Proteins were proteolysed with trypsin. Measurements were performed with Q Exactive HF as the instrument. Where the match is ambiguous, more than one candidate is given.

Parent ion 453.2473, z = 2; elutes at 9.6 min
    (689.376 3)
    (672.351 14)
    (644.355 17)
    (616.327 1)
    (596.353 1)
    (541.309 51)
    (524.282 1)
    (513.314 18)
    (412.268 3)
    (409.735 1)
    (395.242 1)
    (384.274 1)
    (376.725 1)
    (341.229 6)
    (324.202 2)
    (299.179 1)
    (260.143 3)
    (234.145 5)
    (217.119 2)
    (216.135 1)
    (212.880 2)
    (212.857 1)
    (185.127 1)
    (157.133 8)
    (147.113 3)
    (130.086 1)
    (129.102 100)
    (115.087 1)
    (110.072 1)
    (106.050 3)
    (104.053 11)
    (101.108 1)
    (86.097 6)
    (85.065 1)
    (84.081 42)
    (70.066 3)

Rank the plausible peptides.
AIRAEMKS
Reliability: 99%

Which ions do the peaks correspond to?
Imm-K-NH3 (84.081) | Imm-L/I (86.097) | Imm-K (101.108) | Imm-M (104.053) | y1 (106.050) | a2 (157.133) | b2 (185.127) | y2-H2O (216.135) | y2-NH3 (217.119) | y2 (234.145) | b3-NH3 (324.202) | b3 (341.229) | a4 (384.274) | b4-NH3 (395.242) | b4 (412.268) | a5 (513.314) | b5-NH3 (524.282) | b5 (541.309) | a6 (644.355) | b6 (672.351)

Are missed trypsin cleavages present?
Count: 2. Location: after R3 and K7.

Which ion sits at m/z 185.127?
The signal at m/z 185.127 corresponds to b2, namely the first 2 residues (AI), charge 1+.

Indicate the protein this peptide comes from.
Uncharacterized protein (SAMN04488557_3897, A0A1I7NW40, Hyphomicrobium facile), residues 216 to 223; number of other genes with the same peptide: 1.

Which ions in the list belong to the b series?
b2, b3, b4, b5 and b6.